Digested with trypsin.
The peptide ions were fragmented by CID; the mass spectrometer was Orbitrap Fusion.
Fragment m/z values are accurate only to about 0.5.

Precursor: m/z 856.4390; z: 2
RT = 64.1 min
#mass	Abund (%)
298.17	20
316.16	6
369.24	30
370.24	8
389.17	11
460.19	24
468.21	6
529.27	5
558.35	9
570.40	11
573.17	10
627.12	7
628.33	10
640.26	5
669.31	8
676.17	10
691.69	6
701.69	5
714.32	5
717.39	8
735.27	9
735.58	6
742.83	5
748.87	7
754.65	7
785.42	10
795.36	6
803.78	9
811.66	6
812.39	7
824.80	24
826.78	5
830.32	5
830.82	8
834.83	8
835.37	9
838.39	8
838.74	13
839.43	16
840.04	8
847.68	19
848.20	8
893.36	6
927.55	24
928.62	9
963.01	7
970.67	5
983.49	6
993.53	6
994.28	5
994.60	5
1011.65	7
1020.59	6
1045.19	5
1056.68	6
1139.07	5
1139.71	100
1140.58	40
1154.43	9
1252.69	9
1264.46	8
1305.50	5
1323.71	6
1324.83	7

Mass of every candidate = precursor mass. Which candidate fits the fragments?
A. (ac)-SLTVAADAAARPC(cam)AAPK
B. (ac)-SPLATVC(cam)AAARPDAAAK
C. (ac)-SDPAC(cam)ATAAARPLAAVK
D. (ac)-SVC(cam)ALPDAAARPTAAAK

(ac)-SVC(cam)ALPDAAARPTAAAK, option D. The b and y ion matches total 1 for A, 2 for B, 5 for C and 14 for D.

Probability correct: 99%
Interpreted peaks: y6 558.35; y7 714.32; y12 1139.71; y12(2+) 570.40; y13 1252.69; y14 1323.71; b3 389.17; b4 460.19; b5 573.17; b11 1154.43; b8-H2O 838.39; b7 or y8 785.42; y10 or b9 927.55; prec-H2O(2+) 847.68; y12 isotope 1140.58